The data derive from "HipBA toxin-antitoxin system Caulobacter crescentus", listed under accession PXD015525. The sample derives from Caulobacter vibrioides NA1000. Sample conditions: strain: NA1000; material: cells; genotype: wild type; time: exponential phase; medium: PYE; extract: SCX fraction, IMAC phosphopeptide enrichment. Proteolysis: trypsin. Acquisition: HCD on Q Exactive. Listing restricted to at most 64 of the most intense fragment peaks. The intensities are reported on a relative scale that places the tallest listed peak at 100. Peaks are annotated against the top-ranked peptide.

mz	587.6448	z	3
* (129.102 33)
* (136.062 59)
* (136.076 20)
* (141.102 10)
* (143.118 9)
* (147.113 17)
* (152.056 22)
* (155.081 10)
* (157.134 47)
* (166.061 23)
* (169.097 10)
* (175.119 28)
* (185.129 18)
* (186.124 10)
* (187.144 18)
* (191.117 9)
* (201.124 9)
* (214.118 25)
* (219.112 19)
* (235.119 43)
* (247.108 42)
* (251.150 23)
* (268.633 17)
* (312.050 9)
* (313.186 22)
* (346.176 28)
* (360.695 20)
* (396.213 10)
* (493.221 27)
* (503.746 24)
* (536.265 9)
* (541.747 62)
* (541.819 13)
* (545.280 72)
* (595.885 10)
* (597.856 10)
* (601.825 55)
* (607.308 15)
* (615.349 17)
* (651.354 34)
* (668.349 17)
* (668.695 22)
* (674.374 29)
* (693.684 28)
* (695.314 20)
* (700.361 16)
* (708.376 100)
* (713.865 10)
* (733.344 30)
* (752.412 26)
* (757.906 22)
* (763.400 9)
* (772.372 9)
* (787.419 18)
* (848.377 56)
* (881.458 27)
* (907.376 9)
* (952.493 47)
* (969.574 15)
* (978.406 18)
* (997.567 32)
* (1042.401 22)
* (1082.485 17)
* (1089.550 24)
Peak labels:
175.119  y1
615.349  y5
752.412  y6
881.458  y7
952.493  y8
1089.550  y9
545.280  y9²⁺
601.825  y10²⁺
651.354  y11²⁺
708.376  y12²⁺
757.906  y13²⁺
247.108  b2
346.176  b3
396.213  b7-H2O²⁺
219.112  a2
313.186  int(VNV)
Sequence: (+27.99)-FAVNVLHAEHQQLAR
Conf.: leaning
Competing matches: none
Measured neutral mass: 1759.913 Da